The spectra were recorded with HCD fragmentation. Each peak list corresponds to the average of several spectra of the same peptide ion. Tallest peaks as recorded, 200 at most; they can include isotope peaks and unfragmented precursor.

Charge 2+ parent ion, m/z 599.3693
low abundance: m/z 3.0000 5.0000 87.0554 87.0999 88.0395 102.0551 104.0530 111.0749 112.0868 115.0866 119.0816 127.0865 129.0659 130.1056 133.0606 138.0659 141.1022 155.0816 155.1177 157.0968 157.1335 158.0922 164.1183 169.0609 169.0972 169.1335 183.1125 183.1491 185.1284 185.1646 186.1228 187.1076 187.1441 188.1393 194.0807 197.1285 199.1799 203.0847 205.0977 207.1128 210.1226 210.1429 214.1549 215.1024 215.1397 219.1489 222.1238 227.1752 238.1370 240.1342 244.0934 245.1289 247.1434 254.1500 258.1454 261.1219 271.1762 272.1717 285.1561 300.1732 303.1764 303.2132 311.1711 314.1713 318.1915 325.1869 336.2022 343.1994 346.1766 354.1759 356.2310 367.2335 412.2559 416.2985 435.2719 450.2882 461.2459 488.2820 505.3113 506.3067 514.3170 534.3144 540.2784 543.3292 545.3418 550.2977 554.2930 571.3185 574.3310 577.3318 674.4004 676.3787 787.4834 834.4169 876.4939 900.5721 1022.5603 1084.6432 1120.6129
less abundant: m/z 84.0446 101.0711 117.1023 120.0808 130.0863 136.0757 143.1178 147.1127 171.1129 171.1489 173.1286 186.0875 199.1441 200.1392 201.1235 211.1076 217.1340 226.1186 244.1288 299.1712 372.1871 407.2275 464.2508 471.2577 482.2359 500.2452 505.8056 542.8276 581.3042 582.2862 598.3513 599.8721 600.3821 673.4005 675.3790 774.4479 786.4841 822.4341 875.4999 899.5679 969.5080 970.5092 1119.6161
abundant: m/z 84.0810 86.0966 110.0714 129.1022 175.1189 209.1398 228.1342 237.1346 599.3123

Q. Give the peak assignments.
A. 84.0446 -> Imm-E-H2O; 84.0810 -> Imm-K-NH3; 86.0966 -> Imm-L/I; 87.0999 -> Imm-L/I 13C; 101.0711 -> Imm-Q; 102.0551 -> Imm-E; 112.0868 -> Imm-R-NH3; 143.1178 -> a2; 158.0922 -> y1-NH3; 171.1129 -> b2; 175.1189 -> y1; 271.1762 -> a3; 299.1712 -> b3; 300.1732 -> b3 13C; 303.2132 -> y2; 412.2559 -> b4; 416.2985 -> y3; 450.2882 -> y7++; 505.3113 -> y8-H2O++; 505.8056 -> y8-NH3++; 506.3067 -> y8-NH3++ 13C; 514.3170 -> y8++; 534.3144 -> y9-NH3++; 542.8276 -> y9++; 543.3292 -> y9++ 13C; 545.3418 -> y4; 673.4005 -> y5; 674.4004 -> y5 13C; 786.4841 -> y6; 787.4834 -> y6 13C; 899.5679 -> y7; 900.5721 -> y7 13C; 1084.6432 -> y9

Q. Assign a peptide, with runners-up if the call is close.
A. IGQLLQELKR (0.99)